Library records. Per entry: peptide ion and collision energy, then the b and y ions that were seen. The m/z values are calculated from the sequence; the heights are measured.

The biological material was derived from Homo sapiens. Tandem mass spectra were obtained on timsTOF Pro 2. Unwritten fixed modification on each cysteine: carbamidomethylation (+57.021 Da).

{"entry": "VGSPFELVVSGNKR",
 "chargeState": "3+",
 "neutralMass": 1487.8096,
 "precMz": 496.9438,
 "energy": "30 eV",
 "msms": [[244.129,822,"b3"],[303.214,922,"y2"],[474.278,745,"y4"],[488.250,795,"b5"],[561.310,999,"y5"],[623.351,988,"y11++"],[660.379,618,"y6"],[695.378,701,"y13++"],[730.377,425,"b7"],[759.447,646,"y7"],[872.531,629,"y8"],[1001.574,574,"y9"]]}

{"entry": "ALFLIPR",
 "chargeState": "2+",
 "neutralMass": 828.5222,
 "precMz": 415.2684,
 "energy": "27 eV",
 "msms": [[185.128,423,"b2"],[272.172,353,"y2"],[332.197,179,"b3"],[385.256,572,"y3"],[645.408,999,"y5"],[758.492,67,"y6"]]}

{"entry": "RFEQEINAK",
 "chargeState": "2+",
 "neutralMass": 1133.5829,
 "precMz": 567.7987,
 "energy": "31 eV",
 "msms": [[445.277,926,"y4"],[690.321,615,"b5"],[702.378,364,"y6"],[803.405,807,"b6"],[917.448,999,"b7"],[978.489,860,"y8"],[988.485,159,"b8"]]}

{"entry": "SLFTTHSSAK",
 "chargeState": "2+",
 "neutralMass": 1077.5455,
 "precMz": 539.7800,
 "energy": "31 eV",
 "msms": [[392.214,851,"y4"],[529.273,668,"y5"],[630.321,520,"y6"],[731.368,486,"y7"],[774.378,452,"b7"],[878.437,999,"y8"],[932.447,729,"b9"]]}

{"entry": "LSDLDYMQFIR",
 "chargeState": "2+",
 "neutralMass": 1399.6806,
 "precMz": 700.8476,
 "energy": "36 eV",
 "msms": [[288.203,829,"y2"],[316.150,767,"b3"],[435.271,676,"y3"],[544.261,580,"b5"],[563.330,559,"y4"],[694.370,999,"y5"],[707.325,274,"b6"],[838.365,398,"b7"],[857.434,589,"y6"],[972.461,817,"y7"],[1085.545,228,"y8"],[1113.492,261,"b9"],[1200.572,584,"y9"],[1287.604,274,"y10"]]}

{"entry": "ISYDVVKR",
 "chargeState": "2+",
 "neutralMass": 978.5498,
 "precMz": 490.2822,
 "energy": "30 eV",
 "msms": [[479.214,543,"b4"],[501.351,626,"y4"],[616.378,472,"y5"],[779.441,752,"y6"],[866.473,999,"y7"]]}